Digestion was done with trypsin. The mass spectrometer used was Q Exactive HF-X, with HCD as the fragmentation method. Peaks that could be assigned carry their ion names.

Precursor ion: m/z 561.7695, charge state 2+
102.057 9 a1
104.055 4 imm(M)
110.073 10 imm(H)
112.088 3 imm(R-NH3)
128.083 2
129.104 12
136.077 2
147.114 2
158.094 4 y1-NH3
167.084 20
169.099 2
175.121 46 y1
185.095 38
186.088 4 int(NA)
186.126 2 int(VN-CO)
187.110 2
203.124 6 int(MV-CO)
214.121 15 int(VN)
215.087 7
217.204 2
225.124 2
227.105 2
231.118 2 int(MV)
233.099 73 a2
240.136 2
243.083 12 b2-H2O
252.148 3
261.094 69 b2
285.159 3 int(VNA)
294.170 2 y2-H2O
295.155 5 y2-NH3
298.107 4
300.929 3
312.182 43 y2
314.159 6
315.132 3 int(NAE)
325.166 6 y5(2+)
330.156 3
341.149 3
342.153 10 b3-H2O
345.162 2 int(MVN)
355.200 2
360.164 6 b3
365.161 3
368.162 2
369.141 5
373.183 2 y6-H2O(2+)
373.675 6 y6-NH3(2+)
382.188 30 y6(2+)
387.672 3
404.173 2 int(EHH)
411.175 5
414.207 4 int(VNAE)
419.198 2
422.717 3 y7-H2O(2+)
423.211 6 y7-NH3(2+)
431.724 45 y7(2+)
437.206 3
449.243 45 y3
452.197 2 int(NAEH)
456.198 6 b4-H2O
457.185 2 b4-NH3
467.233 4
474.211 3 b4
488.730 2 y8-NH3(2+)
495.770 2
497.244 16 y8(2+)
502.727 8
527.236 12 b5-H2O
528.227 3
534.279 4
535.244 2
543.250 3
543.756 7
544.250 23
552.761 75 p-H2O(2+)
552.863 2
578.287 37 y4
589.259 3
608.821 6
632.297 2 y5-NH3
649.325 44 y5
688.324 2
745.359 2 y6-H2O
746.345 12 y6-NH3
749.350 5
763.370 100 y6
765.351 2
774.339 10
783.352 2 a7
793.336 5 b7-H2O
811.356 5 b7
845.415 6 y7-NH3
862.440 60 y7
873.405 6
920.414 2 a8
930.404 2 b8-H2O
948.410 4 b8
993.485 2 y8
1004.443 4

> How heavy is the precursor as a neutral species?
1121.524 Da; that is (m/z − 1.00728) times 2.

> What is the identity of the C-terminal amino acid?
Arginine (R).

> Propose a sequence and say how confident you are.
EMVNAEHHR (0.99)

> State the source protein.
DAK2 domain-containing protein (MX635_04360, A0AAW8R741, Carnobacterium divergens), residues 222 to 230; number of other genes with the same peptide: 2.